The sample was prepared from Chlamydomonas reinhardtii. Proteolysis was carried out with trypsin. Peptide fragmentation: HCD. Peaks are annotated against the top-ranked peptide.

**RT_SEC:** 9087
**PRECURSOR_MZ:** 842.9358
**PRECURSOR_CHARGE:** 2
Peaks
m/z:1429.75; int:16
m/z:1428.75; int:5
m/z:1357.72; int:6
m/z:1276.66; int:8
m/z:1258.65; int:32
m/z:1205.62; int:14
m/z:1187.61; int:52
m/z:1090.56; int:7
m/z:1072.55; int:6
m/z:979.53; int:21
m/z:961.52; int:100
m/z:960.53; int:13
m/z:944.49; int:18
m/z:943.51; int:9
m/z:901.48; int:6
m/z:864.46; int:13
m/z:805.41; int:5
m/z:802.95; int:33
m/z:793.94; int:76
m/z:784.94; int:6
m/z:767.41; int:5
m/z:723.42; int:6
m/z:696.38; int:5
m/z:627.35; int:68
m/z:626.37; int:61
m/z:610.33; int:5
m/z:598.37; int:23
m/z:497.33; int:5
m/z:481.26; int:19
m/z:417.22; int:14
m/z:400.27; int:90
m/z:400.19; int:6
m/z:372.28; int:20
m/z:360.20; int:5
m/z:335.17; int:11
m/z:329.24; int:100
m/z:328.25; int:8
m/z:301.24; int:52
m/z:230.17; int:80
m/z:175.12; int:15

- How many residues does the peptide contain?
  15 residues in total.

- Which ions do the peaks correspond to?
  {"175.12": "y(1) +R", "360.20": "y(4) +GGA", "417.22": "y(5) +G", "627.35": "y(7) +PL", "329.24": "b(1) +[TMT6plex]-V", "400.27": "b(2) +A", "497.33": "b(3) +P", "626.37": "b(4) +E", "723.42": "b(5) +P", "400.19": "y(5)-17", "610.33": "y(7)-17", "696.38": "y(8)-98", "767.41": "y(9)-98", "864.46": "y(10)-98", "961.52": "y(11)-98", "481.26": "y(11)-98(2+)", "1090.56": "y(12)-98", "1187.61": "y(13)-98", "1258.65": "y(14)-98", "960.53": "b(8)-98", "301.24": "a(1)", "372.28": "a(2)", "598.37": "a(4)", "793.94": "p-98(2+)", "230.17": "cleaved tag"}

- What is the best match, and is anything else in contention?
  [TMT6plex]-VAPEPPAS[Phospho]PLGGGAR
Estimated probability: 0.99

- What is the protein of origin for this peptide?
  Phospholipid-transporting ATPase (CHLRE_12g536050v5, A0A2K3D566), residues 1300 to 1314.

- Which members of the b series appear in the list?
  b1, b2, b3, b4 and b5.

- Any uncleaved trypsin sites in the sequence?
  No.